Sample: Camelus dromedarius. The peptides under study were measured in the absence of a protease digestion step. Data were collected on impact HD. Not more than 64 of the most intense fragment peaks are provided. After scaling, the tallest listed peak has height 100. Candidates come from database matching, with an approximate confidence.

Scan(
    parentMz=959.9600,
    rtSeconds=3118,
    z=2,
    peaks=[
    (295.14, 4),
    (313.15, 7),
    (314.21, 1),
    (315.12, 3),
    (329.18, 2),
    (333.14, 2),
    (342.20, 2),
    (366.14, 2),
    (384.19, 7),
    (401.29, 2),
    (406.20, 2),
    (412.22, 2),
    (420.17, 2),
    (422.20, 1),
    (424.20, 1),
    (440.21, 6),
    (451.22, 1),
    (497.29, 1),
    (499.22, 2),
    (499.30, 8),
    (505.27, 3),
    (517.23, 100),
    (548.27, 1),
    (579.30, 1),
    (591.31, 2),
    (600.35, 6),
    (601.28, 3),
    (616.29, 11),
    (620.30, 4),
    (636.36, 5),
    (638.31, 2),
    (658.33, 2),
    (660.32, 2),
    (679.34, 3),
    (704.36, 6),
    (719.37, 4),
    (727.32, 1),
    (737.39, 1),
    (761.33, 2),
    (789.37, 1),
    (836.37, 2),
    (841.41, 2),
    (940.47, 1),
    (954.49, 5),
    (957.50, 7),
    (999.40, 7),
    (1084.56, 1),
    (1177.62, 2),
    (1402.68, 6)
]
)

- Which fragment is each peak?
  y5 = 517.23, y6 = 616.29, int. PSQA = 384.19, int. PSQ = 313.15, b12 = 1402.68, b8 = 954.49, y3-H2O = 315.12, y5-H2O = 499.22, y3 = 333.14, b5 = 591.31, b6-H2O = 660.32, y8 = 836.37, b7 = 841.41, y4 = 420.17, y7-H2O = 761.33

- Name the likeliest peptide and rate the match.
  1. YLADKSYIEGYVPSQAD [99%]

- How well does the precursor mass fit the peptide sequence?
  A theoretical m/z of 959.9571 puts the error at +3.0 ppm.

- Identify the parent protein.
  Elongation factor 1-beta (Cadr_000007174, A0A5N4E765), residues 18 to 34.

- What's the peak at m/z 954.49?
  Identity of m/z 954.49: b8 - the first 8 residues (YLADKSYI), charge 1+.

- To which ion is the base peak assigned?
  Peak m/z 517.23 -> y5: the last 5 residues (PSQAD), charge 1+.